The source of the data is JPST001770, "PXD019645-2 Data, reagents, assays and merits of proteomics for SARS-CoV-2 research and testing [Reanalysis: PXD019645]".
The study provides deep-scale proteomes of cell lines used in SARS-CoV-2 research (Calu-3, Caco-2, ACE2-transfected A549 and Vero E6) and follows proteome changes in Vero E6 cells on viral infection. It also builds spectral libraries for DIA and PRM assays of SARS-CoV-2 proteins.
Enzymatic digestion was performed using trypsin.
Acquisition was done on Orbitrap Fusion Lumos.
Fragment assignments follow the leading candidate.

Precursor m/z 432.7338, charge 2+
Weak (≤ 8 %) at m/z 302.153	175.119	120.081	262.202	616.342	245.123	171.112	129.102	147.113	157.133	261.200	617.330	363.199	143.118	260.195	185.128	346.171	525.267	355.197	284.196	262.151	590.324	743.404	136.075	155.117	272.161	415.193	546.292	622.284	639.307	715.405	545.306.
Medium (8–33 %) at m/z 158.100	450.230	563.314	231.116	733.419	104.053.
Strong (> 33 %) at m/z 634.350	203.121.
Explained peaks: [(175.119, "y1 +R"), (262.151, "y2 +S"), (363.199, "y3 +T"), (450.230, "y4 +S"), (563.314, "y5 +L"), (634.350, "y6 +A"), (733.419, "y7 +V"), (231.116, "b2 +MV"), (302.153, "b3 +A"), (245.123, "y2-NH3"), (346.171, "y3-NH3"), (545.306, "y5-H2O"), (546.292, "y5-NH3"), (616.342, "y6-H2O"), (617.330, "y6-NH3"), (715.405, "y7-H2O"), (203.121, "a2"), (143.118, "internal-VA-CO"), (157.133, "internal-AL-CO"), (171.112, "internal-VA"), (185.128, "internal-AL"), (272.161, "internal-ALS"), (284.196, "internal-VAL"), (104.053, "immonium M")]
ID: MVALSTSR
Reliability: almost certain, 99%
PTMs: none | Theoretical neutral mass: 863.4535 Da | Bond coverage: 7 of 7 | Measured neutral mass: 863.453 Da | Residues whose order the peaks leave open: none